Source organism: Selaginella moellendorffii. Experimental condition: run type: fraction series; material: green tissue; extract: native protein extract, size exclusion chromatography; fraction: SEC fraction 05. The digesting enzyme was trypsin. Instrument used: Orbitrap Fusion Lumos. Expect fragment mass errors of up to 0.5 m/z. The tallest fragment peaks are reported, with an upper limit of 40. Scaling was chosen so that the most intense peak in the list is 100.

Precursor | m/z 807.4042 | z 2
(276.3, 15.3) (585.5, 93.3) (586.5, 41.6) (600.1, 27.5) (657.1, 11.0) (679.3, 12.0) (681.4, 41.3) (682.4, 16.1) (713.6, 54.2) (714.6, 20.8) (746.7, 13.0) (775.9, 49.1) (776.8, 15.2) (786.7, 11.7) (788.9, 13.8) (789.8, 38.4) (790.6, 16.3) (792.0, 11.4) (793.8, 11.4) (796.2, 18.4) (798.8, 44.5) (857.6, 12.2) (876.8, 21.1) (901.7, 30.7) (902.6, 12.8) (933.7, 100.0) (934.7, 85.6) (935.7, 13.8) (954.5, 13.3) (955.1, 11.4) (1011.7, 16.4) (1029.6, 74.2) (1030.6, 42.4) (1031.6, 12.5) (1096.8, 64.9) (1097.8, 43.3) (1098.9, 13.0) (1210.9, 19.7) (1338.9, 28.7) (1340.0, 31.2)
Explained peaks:
y2 +TR	276.3
y5 +PLV	585.5
y6 +Q	713.6
y7 +Y	876.8
y8 +G	933.7
y9 +Y	1096.8
y11^2+ +M[+15.9949]L	679.3
b6	681.4
b8 +GY	901.7
b9 +Q	1029.6
b12 +PLV	1338.9
b9-18	1011.7
parent-18^2+	798.8
y5 13C	586.5
b6 13C	682.4
y6 13C	714.6
b8 13C	902.6
b9 13C	1030.6
y9 13C	1097.8
Ranked matches:
1) AGEM[+15.9949]LYGYQPLVTR (near certain)
Modified residues: oxidation on M4
Elemental formula: C72H112N18O22S
Error: +1.2 ppm
Backbone bonds with an ion: 7 of 13